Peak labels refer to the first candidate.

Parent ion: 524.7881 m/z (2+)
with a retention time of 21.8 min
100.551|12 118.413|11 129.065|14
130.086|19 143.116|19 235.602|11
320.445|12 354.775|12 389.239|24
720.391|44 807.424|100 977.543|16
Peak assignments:
  389.24 y(3)
  720.39 y(6)
  807.42 y(7)
  977.54 y(9)
  129.07 b(2)
  130.09 y(1)-NH3
Call: AGLSTMVLEK - 99%
Modifications: none; Precursor error: -1.7 ppm; Matched intensity: 74%; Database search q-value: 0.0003; Protein match: Thioredoxin reductase (trxB, A0A4P9CAV6); Observed mass: 1047.562 Da; Order not shown by the fragments: T5-V7, L8-K10

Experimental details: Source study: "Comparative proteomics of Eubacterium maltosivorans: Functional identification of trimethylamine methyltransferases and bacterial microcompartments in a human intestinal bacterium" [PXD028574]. The specimen is from Eubacterium maltosivorans. Recorded for this sample: material: cells; medium: basal medium with 2.5 g/L peptone and 2.5 g/L yeast extract; treatment: carnitine; dose: 20 mM; time: late exponential phase. Digested with trypsin. Run on Orbitrap Exploris 480, fragmented with HCD.